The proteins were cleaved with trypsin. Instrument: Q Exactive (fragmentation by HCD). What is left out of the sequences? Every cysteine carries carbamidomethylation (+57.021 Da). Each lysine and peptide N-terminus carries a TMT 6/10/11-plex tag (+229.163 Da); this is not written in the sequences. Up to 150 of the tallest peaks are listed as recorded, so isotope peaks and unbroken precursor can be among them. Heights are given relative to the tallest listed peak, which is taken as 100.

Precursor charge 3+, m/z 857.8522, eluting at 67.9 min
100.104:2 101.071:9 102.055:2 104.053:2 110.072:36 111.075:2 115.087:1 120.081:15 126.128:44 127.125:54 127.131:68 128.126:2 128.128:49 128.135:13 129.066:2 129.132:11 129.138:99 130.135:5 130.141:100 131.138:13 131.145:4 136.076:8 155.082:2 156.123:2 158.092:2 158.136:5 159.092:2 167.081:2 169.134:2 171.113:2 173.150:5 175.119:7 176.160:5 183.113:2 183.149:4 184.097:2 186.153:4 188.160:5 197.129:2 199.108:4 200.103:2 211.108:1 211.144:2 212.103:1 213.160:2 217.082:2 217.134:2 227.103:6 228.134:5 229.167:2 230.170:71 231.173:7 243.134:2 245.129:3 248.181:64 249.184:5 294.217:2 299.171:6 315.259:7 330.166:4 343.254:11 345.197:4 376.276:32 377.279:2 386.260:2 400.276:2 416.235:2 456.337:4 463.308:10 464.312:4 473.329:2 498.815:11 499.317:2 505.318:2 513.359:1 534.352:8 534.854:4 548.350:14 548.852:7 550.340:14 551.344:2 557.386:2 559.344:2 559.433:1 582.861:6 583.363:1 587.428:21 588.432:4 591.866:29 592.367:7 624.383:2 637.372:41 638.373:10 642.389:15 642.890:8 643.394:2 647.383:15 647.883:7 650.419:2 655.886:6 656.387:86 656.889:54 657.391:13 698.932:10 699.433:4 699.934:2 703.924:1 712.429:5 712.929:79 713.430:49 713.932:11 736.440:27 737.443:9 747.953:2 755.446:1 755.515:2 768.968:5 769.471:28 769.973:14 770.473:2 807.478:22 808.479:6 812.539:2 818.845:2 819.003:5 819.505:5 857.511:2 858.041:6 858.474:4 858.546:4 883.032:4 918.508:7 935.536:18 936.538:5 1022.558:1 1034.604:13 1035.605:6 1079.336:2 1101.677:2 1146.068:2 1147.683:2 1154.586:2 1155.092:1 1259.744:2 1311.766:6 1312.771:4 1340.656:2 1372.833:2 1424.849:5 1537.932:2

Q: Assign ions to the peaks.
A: 376.276 is y(1) +K, 463.308 is y(2) +S, 550.340 is y(3) +S, 637.372 is y(4) +S, 736.440 is y(5) +V, 807.478 is y(6) +A, 935.536 is y(7) +Q, 1034.604 is y(8) +V, 1147.683 is y(9) +I, 587.428 is b(1) +K, 294.217 is b(1)++, 755.515 is b(3) +PA, 812.539 is b(4) +G, 498.815 is b(6)++ +PS, 548.350 is b(7)++ +V, 591.866 is b(8)++ +S, 1311.766 is b(9) +E, 656.387 is b(9)++, 1424.849 is b(10) +L, 712.929 is b(10)++, 1537.932 is b(11) +I, 769.471 is b(11)++, 819.003 is b(12)++ +V, 883.032 is b(13)++ +Q, 918.508 is y(7)-NH3, 582.861 is b(8)-H2O++, 647.383 is b(9)-H2O++, 703.924 is b(10)-H2O++, 559.433 is a(1), 129.066 is AG internal, 155.082 is GP internal, 171.113 is AV internal, 200.103 is QA internal, 213.160 is IV internal, 217.082 is SE internal, 228.134 is VQ internal, 243.134 is EL internal, 299.171 is VQA internal, 330.166 is SEL internal, 101.071 is immonium Q, 102.055 is immonium E, 230.170 is tag ion, 126.128 is tag reporter, 127.125 is tag reporter, 127.131 is tag reporter, 128.126 is tag reporter, 128.128 is tag reporter, 128.135 is tag reporter, 129.132 is tag reporter, 129.138 is tag reporter, 130.135 is tag reporter, 130.141 is tag reporter, 131.138 is tag reporter, 131.145 is tag reporter, 231.173 is tag ion iso1, 377.279 is y(1) iso1, 464.312 is y(2) iso1, 499.317 is b(6)++ iso1, 548.852 is b(7)++ iso1, 551.344 is y(3) iso1, 583.363 is b(8)-H2O++ iso1, 588.432 is b(1) iso1, 592.367 is b(8)++ iso1, 638.373 is y(4) iso1, 647.883 is b(9)-H2O++ iso1, 656.889 is b(9)++ iso1, 657.391 is b(9)++ iso2, 713.430 is b(10)++ iso1, 713.932 is b(10)++ iso2, 737.443 is y(5) iso1, 769.973 is b(11)++ iso1, 770.473 is b(11)++ iso2, 808.479 is y(6) iso1, 819.505 is b(12)++ iso1, 936.538 is y(7) iso1, 1035.605 is y(8) iso1, 1312.771 is b(9) iso1

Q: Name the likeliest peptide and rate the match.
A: KPAGPSVSELIVQAVSSSK (very high)

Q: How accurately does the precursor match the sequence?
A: The theoretical value, m/z 857.8490, yields a relative error of +3.7 ppm.